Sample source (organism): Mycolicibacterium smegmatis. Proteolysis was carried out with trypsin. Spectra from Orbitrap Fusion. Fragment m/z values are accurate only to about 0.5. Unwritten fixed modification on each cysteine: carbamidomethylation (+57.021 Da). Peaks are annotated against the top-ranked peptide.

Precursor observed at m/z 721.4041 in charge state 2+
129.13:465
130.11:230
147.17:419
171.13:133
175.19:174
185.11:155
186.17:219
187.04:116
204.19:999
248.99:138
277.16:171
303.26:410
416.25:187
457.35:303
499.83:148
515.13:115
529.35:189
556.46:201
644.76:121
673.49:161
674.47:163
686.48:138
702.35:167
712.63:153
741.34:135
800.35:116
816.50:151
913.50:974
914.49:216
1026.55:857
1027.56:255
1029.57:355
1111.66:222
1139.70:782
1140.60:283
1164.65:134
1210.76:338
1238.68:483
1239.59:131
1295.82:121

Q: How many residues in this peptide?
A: 14 residues.

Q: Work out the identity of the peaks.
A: 129.13: y1-H2O; 147.17: y1; 171.13: b2; 186.17: y2-H2O; 204.19: y2; 303.26: y3; 416.25: y4; 457.35: b9^2; 529.35: y5; 712.63: precursor-H2O^2; 741.34: b7; 816.50: y8; 913.50: b9; 914.49: b9+i; 1026.55: b10; 1027.56: b10+i; 1111.66: a11; 1139.70: b11; 1140.60: b11+i; 1210.76: a12; 1238.68: b12; 1239.59: b12+i; 1295.82: b13

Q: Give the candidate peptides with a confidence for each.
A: IGAEVRDGDILVGK 0.99

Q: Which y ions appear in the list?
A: y1, y2, y3, y4, y5 and y8.